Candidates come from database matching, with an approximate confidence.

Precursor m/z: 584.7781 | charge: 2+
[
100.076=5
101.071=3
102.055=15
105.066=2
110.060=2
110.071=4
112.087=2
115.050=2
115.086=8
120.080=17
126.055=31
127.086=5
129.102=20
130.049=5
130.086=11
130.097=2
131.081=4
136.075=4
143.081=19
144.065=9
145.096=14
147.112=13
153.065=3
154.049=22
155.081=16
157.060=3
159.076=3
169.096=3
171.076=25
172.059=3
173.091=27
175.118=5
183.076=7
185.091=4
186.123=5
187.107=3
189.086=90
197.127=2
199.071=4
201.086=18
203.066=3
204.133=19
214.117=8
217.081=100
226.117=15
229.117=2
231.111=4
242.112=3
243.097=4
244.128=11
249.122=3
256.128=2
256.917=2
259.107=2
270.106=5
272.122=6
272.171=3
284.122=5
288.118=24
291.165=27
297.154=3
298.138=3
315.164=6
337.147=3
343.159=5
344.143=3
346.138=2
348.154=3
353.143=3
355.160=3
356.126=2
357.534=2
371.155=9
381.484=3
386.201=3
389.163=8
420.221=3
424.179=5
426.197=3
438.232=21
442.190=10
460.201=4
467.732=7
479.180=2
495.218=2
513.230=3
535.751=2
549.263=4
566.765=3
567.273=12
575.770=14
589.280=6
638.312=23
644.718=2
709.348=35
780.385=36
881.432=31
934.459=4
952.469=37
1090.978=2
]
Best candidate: SEATAAAEFSGK (high, 99%)
Mods: none; Theoretical neutral mass: 1167.5408 Da; Mass error: +0.7 ppm; Share of listed intensity explained: 76%; Taxon: Brugia malayi; Observed mass: 1167.542 Da; Stretches of unproven order: S1-E2
Identified fragments:
ion	m/z
imm E	102.055
int AA-CO	115.086
imm F	120.080
y1-H2O	129.102
y1-NH3	130.086
int AA	143.081
int AT-CO	145.096
y1	147.112
int AT-H2O	155.081
int AT	173.091
int EA-H2O	183.076
y2-H2O	186.123
y2-NH3	187.107
a2	189.086
b2-H2O	199.071
int EA	201.086
y2	204.133
int AAA	214.117
b2	217.081
int ATA-H2O	226.117
int ATA	244.128
b3-H2O	270.106
int AAE	272.122
b3	288.118
y3	291.165
int ATAA	315.164
int AAAE	343.159
int AEF	348.154
b4-H2O	371.155
b4	389.163
y4-H2O	420.221
y4	438.232
b5-H2O	442.190
b5	460.201
y10-H2O++	467.732
b6-H2O	513.230
y5-H2O	549.263
y5	567.273
p-H2O++	575.770
y6	638.312
y7	709.348
y8	780.385
y9	881.432
y10-H2O	934.459
y10	952.469

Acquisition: organism=Brugia malayi. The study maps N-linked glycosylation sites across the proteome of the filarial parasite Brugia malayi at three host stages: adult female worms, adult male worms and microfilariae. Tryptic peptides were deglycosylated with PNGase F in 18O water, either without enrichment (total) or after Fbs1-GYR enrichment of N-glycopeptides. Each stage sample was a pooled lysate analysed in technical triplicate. Experimental condition: material: whole worms; time: adult male; treatment: PNGase F deglycosylation in 18O water; extract: total tryptic peptides (no enrichment). Digestion: trypsin. Instrument: Q Exactive.